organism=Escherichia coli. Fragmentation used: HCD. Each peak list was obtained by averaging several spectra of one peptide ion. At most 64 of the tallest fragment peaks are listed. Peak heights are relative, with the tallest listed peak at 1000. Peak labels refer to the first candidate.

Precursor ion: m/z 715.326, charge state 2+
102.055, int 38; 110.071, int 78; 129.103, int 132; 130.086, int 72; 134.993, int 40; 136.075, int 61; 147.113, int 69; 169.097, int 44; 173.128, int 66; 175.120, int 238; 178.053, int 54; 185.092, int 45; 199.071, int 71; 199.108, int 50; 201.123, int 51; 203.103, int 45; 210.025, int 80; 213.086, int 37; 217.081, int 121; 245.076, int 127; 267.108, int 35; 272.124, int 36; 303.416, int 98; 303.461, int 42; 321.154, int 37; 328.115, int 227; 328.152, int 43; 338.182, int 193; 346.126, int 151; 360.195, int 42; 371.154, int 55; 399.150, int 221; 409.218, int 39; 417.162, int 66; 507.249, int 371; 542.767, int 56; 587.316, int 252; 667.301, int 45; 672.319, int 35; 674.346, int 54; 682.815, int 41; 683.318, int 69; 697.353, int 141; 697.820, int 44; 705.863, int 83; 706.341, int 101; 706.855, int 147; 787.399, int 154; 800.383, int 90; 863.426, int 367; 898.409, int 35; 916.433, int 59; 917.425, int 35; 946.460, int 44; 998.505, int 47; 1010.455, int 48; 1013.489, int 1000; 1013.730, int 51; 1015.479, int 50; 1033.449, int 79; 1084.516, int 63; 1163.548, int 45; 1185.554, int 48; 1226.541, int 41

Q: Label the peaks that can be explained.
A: 175.120 [y1 +R] | 587.316 [y5] | 787.399 [y7 +AE] | 916.433 [y8 +E] | 1013.489 [y9 +P] | 507.249 [y9^2] | 1084.516 [y10 +A] | 542.767 [y10^2] | 1185.554 [y11 +T] | 245.076 [b2 +N[Deamidated]E] | 346.126 [b3 +T] | 417.162 [b4 +A] | 328.115 [b3-H2O] | 399.150 [b4-H2O] | 217.081 [a2] | 169.097 [int(AP)] | 185.092 [int(PS)] | 102.055 [immonium E] | 917.425 [y8 M+1]

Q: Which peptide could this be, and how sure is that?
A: N[Deamidated]ETAPEAEPSVER (0.99)

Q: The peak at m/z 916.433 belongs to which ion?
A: The identity of the m/z 916.433 peak is y8: the last 8 residues (EAEPSVER), charge 1+.